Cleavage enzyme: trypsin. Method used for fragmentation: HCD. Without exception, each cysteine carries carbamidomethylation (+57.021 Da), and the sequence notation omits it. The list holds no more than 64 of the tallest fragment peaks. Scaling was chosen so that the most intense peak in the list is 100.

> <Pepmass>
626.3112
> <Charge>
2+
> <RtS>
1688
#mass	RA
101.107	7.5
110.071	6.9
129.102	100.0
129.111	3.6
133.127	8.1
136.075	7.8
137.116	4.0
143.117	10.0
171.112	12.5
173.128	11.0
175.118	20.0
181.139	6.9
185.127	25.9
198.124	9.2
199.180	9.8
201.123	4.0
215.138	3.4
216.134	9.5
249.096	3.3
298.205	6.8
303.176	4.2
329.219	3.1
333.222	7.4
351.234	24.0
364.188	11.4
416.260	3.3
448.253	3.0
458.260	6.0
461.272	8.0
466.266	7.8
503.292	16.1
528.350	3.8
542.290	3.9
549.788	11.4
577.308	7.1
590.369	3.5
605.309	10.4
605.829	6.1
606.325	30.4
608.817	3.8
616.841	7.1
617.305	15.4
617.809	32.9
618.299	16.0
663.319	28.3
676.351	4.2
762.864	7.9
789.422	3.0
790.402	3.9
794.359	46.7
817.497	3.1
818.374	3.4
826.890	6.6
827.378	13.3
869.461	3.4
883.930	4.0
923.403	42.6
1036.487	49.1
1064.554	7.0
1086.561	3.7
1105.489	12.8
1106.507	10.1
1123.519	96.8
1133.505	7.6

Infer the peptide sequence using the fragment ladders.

Converting the precursor at m/z 626.3112 (2+) to neutral mass gives 1250.608 Da.

y series | from C-terminus | start H2O + H+ (19.018):
y1 175.118: +156.100 = R
y2 303.176: +128.058 = Q
y3 416.260: +113.084 = L/I
y4 503.292: +87.032 = S
y5 663.319: +160.027 = C(+57.02)
y6 794.359: +131.040 = M
y7 923.403: +129.044 = E
y8 1036.487: +113.084 = L/I
y9 1123.519: +87.032 = S
How far from the last y ion to MH+? 128.10 = K

b ladder, starting at 1.007 for a proton, read from the N-terminus:
b2 216.134: +215.127 = a mass that would fit K + S
b3 329.219: +113.085 = L/I
b4 458.260: +129.041 = E

Matched to KSLEMCSIQR, 1250.611 Da calc. These steps cannot tell L from I.

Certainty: confident
Peak identities: 175.118 -> y1 +R, 303.176 -> y2 +Q, 416.260 -> y3 +I, 503.292 -> y4 +S, 663.319 -> y5 +C, 794.359 -> y6 +M, 923.403 -> y7 +E, 1036.487 -> y8 +L, 1123.519 -> y9 +S, 216.134 -> b2 +KS, 329.219 -> b3 +L, 458.260 -> b4 +E, 198.124 -> b2-H2O, 101.107 -> a1, 617.305 -> prec-H2O++, 173.128 -> SL-CO internal, 201.123 -> SL internal